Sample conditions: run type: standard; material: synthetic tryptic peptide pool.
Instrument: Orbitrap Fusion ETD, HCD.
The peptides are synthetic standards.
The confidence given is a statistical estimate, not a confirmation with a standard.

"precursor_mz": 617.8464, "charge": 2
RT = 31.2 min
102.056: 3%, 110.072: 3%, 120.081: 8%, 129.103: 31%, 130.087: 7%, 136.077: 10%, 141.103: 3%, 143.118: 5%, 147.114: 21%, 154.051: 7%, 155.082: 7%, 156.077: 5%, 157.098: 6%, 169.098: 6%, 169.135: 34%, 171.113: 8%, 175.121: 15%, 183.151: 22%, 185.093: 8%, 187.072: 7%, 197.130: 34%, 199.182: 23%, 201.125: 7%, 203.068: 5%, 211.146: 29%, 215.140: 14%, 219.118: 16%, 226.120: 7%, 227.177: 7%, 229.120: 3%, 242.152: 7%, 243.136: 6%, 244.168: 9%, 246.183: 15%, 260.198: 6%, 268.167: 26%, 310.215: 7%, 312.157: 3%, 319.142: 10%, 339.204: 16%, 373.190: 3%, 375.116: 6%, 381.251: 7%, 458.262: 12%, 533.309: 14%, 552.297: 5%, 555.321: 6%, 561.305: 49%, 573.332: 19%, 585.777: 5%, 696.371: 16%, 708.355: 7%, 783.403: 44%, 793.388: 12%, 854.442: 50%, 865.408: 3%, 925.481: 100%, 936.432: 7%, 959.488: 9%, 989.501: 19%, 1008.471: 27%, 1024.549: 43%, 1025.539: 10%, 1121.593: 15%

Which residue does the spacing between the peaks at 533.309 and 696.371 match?
gap=163.062; residue=tyrosine (Y); residue mass=163.063

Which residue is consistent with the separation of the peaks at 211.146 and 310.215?
Observed 99.069, residue mass 99.068, matched to valine (V).

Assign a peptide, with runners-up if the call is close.
LPVAASYSAVTR, 0.99

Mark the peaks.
{"175.121": "y_1", "533.309": "y_5", "696.371": "y_6", "783.403": "y_7", "854.442": "y_8", "925.481": "y_9", "1024.549": "y_10", "1121.593": "y_11", "561.305": "y_11(2+)", "211.146": "b_2", "310.215": "b_3", "381.251": "b_4", "552.297": "y_11-H2O(2+)", "183.151": "a_2", "143.118": "VA-CO internal", "169.135": "PV-CO internal", "171.113": "VA internal", "197.130": "PV internal", "201.125": "VT internal", "242.152": "VAA internal", "268.167": "PVA internal", "339.204": "PVAA internal", "136.077": "imm Y", "1025.539": "y_10+i"}

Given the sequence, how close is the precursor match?
The m/z should be 617.8431 in theory, so the error is +5.3 ppm.

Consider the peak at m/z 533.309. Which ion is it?
Identity of m/z 533.309: y_5 - the last 5 residues (SAVTR), charge 1+.

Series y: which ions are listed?
y1, y5, y6, y7, y8, y9, y10 and y11.

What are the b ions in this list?
b2, b3 and b4.